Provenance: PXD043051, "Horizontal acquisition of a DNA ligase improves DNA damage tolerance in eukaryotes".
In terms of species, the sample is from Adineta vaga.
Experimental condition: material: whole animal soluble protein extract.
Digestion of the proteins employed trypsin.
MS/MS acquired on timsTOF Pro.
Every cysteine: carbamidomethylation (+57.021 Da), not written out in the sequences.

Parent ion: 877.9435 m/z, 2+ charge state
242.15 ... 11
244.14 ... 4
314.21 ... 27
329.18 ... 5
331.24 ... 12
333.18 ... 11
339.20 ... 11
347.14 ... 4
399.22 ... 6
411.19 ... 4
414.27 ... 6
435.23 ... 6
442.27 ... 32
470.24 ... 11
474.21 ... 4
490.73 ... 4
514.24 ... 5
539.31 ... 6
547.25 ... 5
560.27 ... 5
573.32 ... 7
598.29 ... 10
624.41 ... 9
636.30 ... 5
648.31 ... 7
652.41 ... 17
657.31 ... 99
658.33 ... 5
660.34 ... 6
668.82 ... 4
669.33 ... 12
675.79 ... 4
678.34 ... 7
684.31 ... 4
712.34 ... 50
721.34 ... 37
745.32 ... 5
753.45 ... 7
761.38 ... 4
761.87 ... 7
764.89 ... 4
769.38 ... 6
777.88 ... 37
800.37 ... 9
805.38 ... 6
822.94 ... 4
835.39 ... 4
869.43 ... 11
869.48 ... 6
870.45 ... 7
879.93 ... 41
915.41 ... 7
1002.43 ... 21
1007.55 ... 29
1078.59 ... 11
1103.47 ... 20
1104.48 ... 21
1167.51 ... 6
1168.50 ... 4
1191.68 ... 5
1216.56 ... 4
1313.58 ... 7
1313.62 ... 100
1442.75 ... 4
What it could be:
1) SLIQPITSDMAQHADK (0.99)
PTMs: none
Chemical formula: C74H123N21O26S
Monoisotopic mass: 1753.8669 Da
Error: +3.2 ppm
Explained intensity: 70%
Cleavages seen: 12 of 15
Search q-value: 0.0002
Protein match: mRNA-decapping enzyme C-terminal domain-containing protein (EDS130_LOCUS8888, A0A814DTR4)
Residues whose order the peaks leave open: S1-L2, A14-K16
Fragment assignments:
- 242.15: int IQ
- 314.21: b3
- 333.18: y3
- 339.20: int IQP
- 399.22: int PITS
- 414.27: a4
- 442.27: b4
- 470.24: y4
- 539.31: b5
- 598.29: y5
- 624.41: a6
- 648.31: y12-H2O^2+
- 652.41: b6
- 657.31: y12^2+
- 669.33: y6
- 712.34: y13-H2O^2+
- 721.34: y13^2+
- 753.45: b7
- 769.38: y14-NH3^2+
- 777.88: y14^2+
- 800.37: y7
- 869.43: precursor-NH3^2+
- 915.41: y8
- 1002.43: y9
- 1103.47: y10
- 1104.48: y10 iso1
- 1216.56: y11
- 1313.62: y12